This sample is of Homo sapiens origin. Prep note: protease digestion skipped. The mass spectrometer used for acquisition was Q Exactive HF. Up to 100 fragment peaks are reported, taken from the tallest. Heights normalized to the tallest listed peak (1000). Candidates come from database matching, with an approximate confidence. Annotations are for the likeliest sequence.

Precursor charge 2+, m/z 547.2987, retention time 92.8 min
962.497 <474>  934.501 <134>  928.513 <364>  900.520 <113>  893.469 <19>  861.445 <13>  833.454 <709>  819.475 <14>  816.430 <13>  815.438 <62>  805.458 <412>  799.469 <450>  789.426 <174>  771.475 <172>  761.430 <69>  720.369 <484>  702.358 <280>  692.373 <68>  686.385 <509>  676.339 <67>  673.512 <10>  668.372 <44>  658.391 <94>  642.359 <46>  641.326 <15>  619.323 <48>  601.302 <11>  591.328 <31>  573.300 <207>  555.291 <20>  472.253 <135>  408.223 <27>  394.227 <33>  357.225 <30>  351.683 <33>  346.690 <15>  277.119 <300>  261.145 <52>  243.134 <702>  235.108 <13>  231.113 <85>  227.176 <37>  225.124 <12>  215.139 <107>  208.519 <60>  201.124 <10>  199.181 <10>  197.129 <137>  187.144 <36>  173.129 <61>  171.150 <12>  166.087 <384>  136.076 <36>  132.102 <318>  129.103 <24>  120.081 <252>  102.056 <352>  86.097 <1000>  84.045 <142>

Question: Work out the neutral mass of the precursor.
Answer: 1092.583 Da, i.e. (m/z − 1.00728) × 2.

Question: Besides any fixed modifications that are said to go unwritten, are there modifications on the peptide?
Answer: Negative.

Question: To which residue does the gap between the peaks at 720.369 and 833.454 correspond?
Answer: The spacing of 113.085 matches leucine or isoleucine (L/I), whose residue mass is 113.084.

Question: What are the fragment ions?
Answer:
132.102 y1 +L
261.145 y2 +E
893.469 y7
201.124 b2 +TV
357.225 b3 +R
472.253 b4 +D
619.323 b5 +F
720.369 b6 +T
833.454 b7 +L
962.497 b8 +E
243.134 y2-H2O
702.358 b6-H2O
351.683 b6-H2O²⁺
815.438 b7-H2O
816.430 b7-NH3
408.223 b7-H2O²⁺
173.129 a2
591.328 a5
692.373 a6
805.458 a7
934.501 a8
187.144 internal TL-CO
197.129 internal TL-H2O
215.139 internal TL
84.045 immonium E-H2O
86.097 immonium L/I
102.056 immonium E
120.081 immonium F

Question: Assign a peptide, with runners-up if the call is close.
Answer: TVRDFTLEL
Probability: 0.99
Next best: none in contention

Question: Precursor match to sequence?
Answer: Using the theoretical m/z of 547.2980, one obtains an error of +1.2 ppm.

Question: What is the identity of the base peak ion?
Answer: The identity of the m/z 86.097 peak is immonium L/I: the immonium ion of leucine or isoleucine.

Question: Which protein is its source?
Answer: Guanylate-binding protein 7 (GBP7, Q8N8V2), residues 179 to 187 (other genes whose proteins hold it: 2).

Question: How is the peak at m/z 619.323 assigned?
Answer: The ion b5 gives the peak at m/z 619.323; it corresponds to the first 5 residues (TVRDF), charge 1+.